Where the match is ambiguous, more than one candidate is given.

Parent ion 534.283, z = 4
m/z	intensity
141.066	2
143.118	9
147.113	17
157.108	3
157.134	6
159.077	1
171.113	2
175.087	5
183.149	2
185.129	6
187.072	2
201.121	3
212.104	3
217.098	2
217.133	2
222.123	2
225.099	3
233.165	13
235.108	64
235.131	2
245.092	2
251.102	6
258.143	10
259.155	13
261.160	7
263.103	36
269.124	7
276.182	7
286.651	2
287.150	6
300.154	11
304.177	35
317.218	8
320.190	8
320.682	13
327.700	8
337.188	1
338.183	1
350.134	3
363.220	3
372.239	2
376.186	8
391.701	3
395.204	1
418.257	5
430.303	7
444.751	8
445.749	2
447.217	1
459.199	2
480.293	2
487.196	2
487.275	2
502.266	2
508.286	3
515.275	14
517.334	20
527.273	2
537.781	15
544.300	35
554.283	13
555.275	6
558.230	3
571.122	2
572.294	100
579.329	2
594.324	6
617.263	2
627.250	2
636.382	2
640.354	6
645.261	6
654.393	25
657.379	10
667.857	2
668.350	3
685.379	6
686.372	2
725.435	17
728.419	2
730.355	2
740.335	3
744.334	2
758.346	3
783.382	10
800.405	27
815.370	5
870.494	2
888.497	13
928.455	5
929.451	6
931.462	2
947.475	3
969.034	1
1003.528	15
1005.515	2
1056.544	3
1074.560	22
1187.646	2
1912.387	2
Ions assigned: 572.294: b5, 235.108: YA internal, 263.103: DF internal, 544.300: a5, 304.177: b2, 800.405: b7, 654.393: y6, 1074.560: y10, 517.334: y5, 147.113: y1, 725.435: y7, 1003.528: y9, 537.781: y10 2+, 515.275: b4, 233.165: FL-CO internal, 888.497: y8, 554.283: b5-H2O, 300.154: LAD internal, 783.382: b7-NH3, 258.143: b4 2+, 657.379: a6, 143.118: GI-CO internal, 444.751: y8 2+, 327.700: y6 2+, 317.218: y3, 376.186: IDF internal, 276.182: a2, 269.124: PNG internal, 430.303: y4, 261.160: FL internal, 157.134: LA-CO internal, 287.150: b2-NH3, 594.324: y11 2+, 685.379: b6, 185.129: LA internal, 668.350: b6-NH3, 225.099: HS internal, 201.121: b3 2+, 350.134: ADY internal, 391.701: b7-H2O 2+, 947.475: b8, 363.220: y7 2+, 212.104: PN internal, 1056.544: y10-H2O, 502.266: y9 2+, 1187.646: y11, 286.651: b5 2+, 171.113: GI internal, 487.196: DYAH internal, 667.857: y12 2+, 870.494: y8-H2O, 487.275: a4, 187.072: AD internal, 459.199: YAHS internal, 636.382: y6-H2O, 338.183: HSL internal, 395.204: HSLG internal, 159.077: AD-CO internal
Best match: RFPNGIDFLADYAHSLGLK (0.99)
Modifications: none
Chemical formula: C99H148N26O27
Theoretical neutral mass: 2133.1007 Da
Share of listed intensity explained: 82%
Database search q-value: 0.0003
Source protein: Alpha-galactosidase (NAGA, A0A3Q2HXM5)
Protein positions: 101-119
Taxon: Equus caballus
Observed mass: 2133.103 Da
Order not fixed by the main ion series: R1-F2, G17-L18

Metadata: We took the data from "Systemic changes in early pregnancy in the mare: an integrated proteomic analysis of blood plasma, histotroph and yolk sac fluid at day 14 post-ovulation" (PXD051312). Organism of origin: Equus caballus. Proteins were subjected to digestion with trypsin. Fragmented using HCD.